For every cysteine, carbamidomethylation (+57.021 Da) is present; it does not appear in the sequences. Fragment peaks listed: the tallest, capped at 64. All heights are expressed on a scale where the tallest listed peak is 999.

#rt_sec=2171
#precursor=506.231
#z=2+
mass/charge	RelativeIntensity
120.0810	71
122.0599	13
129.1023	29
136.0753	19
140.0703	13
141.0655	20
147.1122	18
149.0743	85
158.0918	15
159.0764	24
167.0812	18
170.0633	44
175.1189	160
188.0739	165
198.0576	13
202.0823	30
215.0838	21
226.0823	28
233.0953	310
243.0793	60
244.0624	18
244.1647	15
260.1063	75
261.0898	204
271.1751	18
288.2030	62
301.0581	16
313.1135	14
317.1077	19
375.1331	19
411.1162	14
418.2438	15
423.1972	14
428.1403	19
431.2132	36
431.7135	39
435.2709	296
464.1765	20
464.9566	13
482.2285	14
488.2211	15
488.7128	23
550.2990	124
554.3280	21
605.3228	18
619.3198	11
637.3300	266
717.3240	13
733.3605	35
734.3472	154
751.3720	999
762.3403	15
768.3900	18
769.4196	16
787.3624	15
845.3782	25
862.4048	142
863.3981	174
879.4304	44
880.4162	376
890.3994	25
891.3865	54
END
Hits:
- MQ[Deamidated]NSDFLR [near certain, 98%]
PTMs: deamidation on Q2; Elemental formula: C42H66N12O15S; Theoretical neutral mass: 1010.4491 Da; Explained intensity: 73%; Cleavages seen: 7 of 7; Taxon: Homo sapiens; Measured neutral mass: 1010.447 Da; Residues whose order the peaks leave open: none
Explained peaks:
751.3720	y6
880.4162	y7
233.0953	a2
435.2709	y3
637.3300	y5
261.0898	b2
175.1189	y1
734.3472	y6-NH3
862.4048	y7-H2O
550.2990	y4
120.0810	imm(F)
288.2030	y2
243.0793	b2-H2O
733.3605	y6-H2O
202.0823	internal NS
464.1765	internal NSDF
317.1077	internal NSD
375.1331	b3
244.0624	b2-NH3
271.1751	y2-NH3
158.0918	y1-NH3
418.2438	y3-NH3
619.3198	y5-H2O

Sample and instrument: Source organism: Homo sapiens. The protease here was trypsin. The fragmentation method was HCD.